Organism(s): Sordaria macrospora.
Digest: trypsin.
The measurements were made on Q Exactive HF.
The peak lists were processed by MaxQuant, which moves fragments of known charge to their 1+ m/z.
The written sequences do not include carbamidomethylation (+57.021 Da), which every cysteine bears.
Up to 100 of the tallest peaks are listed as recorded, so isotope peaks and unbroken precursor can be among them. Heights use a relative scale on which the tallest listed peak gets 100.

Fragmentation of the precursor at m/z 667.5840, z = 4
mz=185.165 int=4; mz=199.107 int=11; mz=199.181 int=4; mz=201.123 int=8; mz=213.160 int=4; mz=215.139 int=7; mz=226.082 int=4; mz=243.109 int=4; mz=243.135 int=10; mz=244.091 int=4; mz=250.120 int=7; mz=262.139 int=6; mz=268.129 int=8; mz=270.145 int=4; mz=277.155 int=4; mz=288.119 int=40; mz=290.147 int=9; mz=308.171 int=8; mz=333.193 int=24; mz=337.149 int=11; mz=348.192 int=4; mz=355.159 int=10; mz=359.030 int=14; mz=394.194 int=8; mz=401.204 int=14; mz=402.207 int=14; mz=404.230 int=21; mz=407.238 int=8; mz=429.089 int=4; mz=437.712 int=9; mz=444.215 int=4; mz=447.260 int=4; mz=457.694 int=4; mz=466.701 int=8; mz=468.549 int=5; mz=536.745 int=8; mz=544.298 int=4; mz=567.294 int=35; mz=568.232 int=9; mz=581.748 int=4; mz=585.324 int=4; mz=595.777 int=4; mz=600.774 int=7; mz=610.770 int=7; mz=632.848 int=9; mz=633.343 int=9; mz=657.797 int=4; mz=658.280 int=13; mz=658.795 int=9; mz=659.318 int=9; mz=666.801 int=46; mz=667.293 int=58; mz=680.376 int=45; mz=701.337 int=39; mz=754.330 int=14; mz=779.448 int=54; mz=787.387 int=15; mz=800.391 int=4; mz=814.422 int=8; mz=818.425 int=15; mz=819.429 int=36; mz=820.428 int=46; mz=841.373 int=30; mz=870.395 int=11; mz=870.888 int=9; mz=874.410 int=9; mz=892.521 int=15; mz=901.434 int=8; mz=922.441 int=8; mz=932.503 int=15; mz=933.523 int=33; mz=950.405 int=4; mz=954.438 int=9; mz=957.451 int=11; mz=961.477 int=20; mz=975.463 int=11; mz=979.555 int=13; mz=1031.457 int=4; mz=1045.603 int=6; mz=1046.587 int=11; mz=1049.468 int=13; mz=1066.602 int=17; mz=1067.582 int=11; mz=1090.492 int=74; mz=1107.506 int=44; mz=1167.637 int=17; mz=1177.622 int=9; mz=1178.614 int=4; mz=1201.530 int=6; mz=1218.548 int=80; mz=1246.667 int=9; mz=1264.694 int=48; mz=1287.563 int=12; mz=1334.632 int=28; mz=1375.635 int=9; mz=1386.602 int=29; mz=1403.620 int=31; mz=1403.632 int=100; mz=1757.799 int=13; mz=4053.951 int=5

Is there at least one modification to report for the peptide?
No, there is none to report.

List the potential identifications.
LGHVHDQSTDQNAPTSSLVLYAWK
Conf.: 0.99

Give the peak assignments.
LV-CO internal (185.165); PT internal (199.107); SL internal (201.123); LV internal (213.160); QN internal (243.109); DQ internal (244.091); APT internal (270.145); LY internal (277.155); b3 (308.171); y2 (333.193); LYA internal (348.192); b7++ (394.194); y3 (404.230); b4 (407.238); b8++ (437.712); VLYA internal (447.260); b13+++ (468.549); b10-H2O++ (536.745); b5 (544.298); y4 (567.294); PTSSLV internal (585.324); b11-H2O++ (600.774); y11++ (632.848); b12-H2O++ (657.797); b12-NH3++ (658.280); b6 (659.318); y5 (680.376); y6 (779.448); b7 (787.387); b8 (874.410); y7 (892.521); b9-H2O (957.451); b9 (975.463); y8 (979.555); y9 (1066.602); b10 (1090.492); y10 (1167.637); b11-NH3 (1201.530); b11 (1218.548); y11-H2O (1246.667); y11 (1264.694); a13 (1375.635); b13-NH3 (1386.602); b13 (1403.632); b17-H2O (1757.799)

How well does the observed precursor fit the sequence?
-0.7 ppm, based on a calculated m/z of 667.5845.

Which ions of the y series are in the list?
y2, y3, y4, y5, y6, y7, y8, y9, y10 and y11.

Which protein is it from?
Uncharacterized protein (SMACR_06085, A0A8S8ZPP3), residues 161 to 184.